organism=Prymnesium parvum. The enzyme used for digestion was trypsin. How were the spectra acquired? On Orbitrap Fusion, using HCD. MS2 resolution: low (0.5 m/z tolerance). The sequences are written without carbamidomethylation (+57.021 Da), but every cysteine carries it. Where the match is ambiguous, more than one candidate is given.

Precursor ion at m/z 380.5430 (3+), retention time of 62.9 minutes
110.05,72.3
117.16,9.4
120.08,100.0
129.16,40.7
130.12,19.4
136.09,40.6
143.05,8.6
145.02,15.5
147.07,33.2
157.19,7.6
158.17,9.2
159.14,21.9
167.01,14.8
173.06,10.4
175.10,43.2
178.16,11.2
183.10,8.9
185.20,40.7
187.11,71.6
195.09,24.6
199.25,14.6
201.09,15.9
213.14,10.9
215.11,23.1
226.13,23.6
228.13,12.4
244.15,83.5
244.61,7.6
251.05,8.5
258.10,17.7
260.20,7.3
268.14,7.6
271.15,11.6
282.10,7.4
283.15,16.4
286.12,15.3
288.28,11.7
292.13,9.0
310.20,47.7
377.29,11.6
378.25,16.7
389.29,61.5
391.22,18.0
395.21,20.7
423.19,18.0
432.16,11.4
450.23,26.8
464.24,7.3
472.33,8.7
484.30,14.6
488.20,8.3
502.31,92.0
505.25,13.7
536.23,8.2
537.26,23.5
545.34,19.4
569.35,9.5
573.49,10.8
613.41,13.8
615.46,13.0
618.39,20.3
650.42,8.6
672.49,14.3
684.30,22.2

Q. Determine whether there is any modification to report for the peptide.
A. No.

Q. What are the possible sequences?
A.
- VLDGHINFPK, very high

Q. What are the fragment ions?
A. 147.07 is y1 | 244.15 is y2 | 391.22 is y3 | 505.25 is y4 | 618.39 is y5 | 378.25 is y6^2 | 464.24 is y8^2 | 213.14 is b2 | 129.16 is y1-H2O | 226.13 is y2-H2O | 195.09 is b2-H2O | 185.20 is a2 | 488.20 is y4-NH3 or b9-H2O^2 | 110.05 is immonium H | 120.08 is immonium F